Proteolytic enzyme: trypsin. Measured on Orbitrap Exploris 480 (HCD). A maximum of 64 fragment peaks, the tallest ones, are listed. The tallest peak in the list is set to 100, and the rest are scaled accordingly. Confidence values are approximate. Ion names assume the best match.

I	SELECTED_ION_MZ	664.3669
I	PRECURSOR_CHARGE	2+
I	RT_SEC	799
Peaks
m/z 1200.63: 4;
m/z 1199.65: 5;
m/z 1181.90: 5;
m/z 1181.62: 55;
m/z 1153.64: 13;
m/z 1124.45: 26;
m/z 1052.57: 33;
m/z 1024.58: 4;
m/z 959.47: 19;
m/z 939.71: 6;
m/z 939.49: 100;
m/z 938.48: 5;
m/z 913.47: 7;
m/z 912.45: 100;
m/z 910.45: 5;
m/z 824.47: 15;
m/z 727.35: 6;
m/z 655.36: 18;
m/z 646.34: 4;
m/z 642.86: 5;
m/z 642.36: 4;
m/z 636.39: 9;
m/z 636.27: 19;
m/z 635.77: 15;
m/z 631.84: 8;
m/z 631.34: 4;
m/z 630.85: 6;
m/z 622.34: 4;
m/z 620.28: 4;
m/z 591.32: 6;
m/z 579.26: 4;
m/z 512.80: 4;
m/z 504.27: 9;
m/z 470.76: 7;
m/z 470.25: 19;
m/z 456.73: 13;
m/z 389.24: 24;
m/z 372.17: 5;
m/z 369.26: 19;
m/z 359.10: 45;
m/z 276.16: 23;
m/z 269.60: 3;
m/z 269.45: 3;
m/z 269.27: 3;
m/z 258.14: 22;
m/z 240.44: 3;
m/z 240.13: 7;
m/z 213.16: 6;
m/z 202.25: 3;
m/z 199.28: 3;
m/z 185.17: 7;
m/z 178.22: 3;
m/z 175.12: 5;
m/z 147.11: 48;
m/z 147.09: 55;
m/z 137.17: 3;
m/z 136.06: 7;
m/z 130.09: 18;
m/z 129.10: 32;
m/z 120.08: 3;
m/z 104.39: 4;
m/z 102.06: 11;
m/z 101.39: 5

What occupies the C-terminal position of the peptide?
Lysine, i.e. K.

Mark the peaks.
147.11 y1+
276.16 y2+
389.24 y3+
504.27 y4+
959.47 y9+
213.16 b2+
369.26 b3+
824.47 b8+
939.49 b9+
470.25 b9++
1052.57 b10+
1181.62 b11+
591.32 b11++
129.10 y1-H2O+
130.09 y1-NH3+
258.14 y2-H2O+
185.17 a2+
1024.58 a10+
655.36 p-H2O++
102.06 immonium E

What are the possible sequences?
  VIRPATGEDLEK (very high)